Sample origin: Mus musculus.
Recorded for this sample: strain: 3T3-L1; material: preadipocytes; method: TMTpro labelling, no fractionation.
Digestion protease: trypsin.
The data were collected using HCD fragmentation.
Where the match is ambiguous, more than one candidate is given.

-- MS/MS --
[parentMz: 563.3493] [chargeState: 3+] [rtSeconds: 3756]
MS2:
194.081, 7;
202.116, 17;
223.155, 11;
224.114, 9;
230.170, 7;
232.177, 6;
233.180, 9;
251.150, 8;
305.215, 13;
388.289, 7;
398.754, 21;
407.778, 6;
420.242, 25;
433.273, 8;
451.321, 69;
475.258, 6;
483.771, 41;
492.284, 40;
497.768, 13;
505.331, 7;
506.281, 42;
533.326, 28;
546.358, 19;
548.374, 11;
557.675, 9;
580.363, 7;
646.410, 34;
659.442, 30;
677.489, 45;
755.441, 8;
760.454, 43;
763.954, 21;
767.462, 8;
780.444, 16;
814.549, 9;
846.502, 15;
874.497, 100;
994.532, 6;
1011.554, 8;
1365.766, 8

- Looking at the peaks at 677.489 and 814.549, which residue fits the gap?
  They sit 137.060 apart, and that matches histidine (H) (residue mass 137.059).

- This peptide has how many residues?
  9 residues long.

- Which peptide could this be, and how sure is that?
  [TMTpro]-DLLNNHILK[TMTpro] (confidence 0.99)

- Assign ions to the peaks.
  223.155 [int HI-28], 251.150 [int HI], 305.215 [tag ion], 407.778 [y4^2+], 420.242 [b1], 451.321 [y1], 497.768 [b6-17^2+], 505.331 [a2], 506.281 [b6^2+], 533.326 [b2], 557.675 [precursor-17^3+], 646.410 [b3], 677.489 [y3], 760.454 [b4], 814.549 [y4], 846.502 [a5], 874.497 [b5], 994.532 [b6-17], 1011.554 [b6]

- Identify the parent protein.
  Transforming growth factor-beta-induced protein ig-h3 (Tgfbi, P82198), residues 305 to 313.

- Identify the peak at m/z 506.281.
  m/z 506.281 is assigned as b6^2+, that is, the first 6 residues (DLLNNH), charge 2+.